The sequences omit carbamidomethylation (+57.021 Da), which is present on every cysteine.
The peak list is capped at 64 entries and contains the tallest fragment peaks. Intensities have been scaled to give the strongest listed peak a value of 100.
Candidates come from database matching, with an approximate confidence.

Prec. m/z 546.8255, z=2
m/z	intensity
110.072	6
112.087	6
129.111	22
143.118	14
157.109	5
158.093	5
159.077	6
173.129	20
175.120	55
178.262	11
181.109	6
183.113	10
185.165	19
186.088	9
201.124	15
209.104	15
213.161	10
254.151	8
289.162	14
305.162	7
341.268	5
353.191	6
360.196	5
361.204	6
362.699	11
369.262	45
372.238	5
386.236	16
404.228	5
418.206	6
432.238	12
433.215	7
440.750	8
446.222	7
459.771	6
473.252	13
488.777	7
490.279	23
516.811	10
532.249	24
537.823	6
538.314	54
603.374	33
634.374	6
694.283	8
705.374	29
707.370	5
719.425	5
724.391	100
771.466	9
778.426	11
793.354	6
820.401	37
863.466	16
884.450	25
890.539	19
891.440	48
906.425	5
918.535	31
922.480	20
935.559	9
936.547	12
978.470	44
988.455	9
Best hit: VIRPHPAFR
Match probability: 98%
Modified residues: none; Molecular formula: C51H81N17O10; Theoretical neutral mass: 1091.6352 Da; Bonds covered: 5 of 8; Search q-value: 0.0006; Organism: Rhizobium etli; Neutral mass: 1091.636 Da; Order not fixed by the main ion series: V1-I2, P4-H5, P6-A7
Explained peaks:
175.12,y1
490.28,y4
724.39,y6
362.70,y6^2+
440.75,y7^2+
213.16,b2
369.26,b3
603.37,b5
771.47,b7
386.24,b7^2+
918.54,b8
459.77,b8^2+
157.11,y1-18
158.09,y1-17
305.16,y2-17
473.25,y4-17
707.37,y6-17
863.47,y7-17
432.24,y7-17^2+
488.78,y8-17^2+
185.17,a2
341.27,a3
890.54,a8
537.82,precursor-18^2+
538.31,precursor-17^2+
110.07,imm. H
112.09,imm. R-17

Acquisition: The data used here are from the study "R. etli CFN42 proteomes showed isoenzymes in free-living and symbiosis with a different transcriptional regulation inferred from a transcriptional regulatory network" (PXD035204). Derived from Rhizobium etli CFN 42. The sample: strain: CFN42; material: free-living cells; setting: free-living culture; time: 6 h growth; medium: minimal medium with ammonium chloride and succinate. The protease used was trypsin. Tandem mass spectra were obtained on LTQ by means of HCD fragmentation.